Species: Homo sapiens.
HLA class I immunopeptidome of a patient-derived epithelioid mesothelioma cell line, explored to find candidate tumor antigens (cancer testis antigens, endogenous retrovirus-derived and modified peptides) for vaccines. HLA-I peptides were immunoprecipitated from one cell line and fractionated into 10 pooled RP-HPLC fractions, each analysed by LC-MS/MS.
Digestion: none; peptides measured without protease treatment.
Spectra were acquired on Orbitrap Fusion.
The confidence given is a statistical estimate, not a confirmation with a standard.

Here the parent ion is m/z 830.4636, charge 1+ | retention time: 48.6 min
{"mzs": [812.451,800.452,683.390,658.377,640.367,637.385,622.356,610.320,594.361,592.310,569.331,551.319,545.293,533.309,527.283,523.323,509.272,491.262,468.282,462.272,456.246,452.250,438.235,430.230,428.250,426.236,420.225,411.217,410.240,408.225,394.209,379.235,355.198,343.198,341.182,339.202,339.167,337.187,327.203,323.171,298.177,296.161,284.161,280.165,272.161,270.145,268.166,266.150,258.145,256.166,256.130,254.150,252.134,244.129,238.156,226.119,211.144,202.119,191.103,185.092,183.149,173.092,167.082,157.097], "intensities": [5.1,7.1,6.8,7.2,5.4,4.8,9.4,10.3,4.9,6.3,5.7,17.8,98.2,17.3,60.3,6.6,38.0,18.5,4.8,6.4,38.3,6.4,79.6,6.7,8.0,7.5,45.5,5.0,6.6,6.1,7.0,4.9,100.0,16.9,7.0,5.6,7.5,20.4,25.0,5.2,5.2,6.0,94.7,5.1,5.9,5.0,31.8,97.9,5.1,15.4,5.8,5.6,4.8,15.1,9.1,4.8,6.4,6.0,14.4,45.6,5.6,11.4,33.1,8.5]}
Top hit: ATIPSVATA
Assignment confidence: firm, 98%
Not ruled out: none found
Formula: C36H63N9O13; Theoretical neutral mass: 829.4545 Da; Precursor mass error: +2.2 ppm; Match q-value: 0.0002; Protein's organism: Homo sapiens; Observed mass: 829.456 Da
Peak labels: 355.198 -> int(PSVA); 545.293 -> y(6); 266.150 -> int(PSV-H2O); 284.161 -> int(PSV); 527.283 -> y(6)-H2O; 456.246 -> int(PSVAT); 551.319 -> b(6)-H2O; 343.198 -> y(4)-H2O; 244.129 -> y(3)-H2O; 191.103 -> y(2); 173.092 -> b(2); 622.356 -> b(7)-H2O; 658.377 -> y(7); 430.230 -> y(5)-H2O; 452.250 -> b(5)-H2O; 272.161 -> int(VAT); 569.331 -> b(6); 254.150 -> int(VAT-H2O); 640.367 -> b(7); 298.177 -> int(IPS); 812.451 -> p-H2O; 280.165 -> int(IPS-H2O); 258.145 -> int(SVA)